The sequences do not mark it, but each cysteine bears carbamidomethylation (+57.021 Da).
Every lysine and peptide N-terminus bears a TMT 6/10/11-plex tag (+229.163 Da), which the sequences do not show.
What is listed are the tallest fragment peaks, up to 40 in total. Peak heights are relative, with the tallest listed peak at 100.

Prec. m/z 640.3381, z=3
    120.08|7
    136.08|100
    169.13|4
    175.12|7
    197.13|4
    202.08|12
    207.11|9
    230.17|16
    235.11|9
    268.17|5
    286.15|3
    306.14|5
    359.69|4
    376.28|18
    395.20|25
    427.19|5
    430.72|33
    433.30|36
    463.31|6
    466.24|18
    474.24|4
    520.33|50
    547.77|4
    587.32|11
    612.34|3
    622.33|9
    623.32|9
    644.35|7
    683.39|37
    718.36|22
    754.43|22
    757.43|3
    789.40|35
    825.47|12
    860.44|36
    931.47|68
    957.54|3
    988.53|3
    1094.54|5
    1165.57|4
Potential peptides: {"EDLMAAAYAAYSGK": 0.99}
Modifications: only the fixed ones
Molecular formula: C80[13C]8H137N17[15N]2O26S
Theoretical neutral mass: 1917.9912 Da
Cleavages seen: 12 of 13
Residues whose order the peaks leave open: E1-D2
Ion assignments:
  136.08 Y immonium
  931.47 b7
  520.33 y3
  683.39 y4
  433.30 y2
  860.44 b6
  789.40 b5
  718.36 b4
  754.43 y5
  376.28 y1
  230.17 whole tag
  825.47 y6
  587.32 b3
  207.11 internal-AY-CO
  235.11 internal-AY
  306.14 internal-AAY
  1094.54 b8
  474.24 b2
  1165.57 b9
  988.53 y7

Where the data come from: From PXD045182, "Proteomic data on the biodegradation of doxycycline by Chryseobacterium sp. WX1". Organism(s): Chryseobacterium sp. P567. Conditions of this sample: strain: WX1; material: cells; time: 24 h; medium: doxycycline degradation medium. Proteolysis: trypsin. Acquisition details: instrument Orbitrap Exploris 480, fragmentation HCD.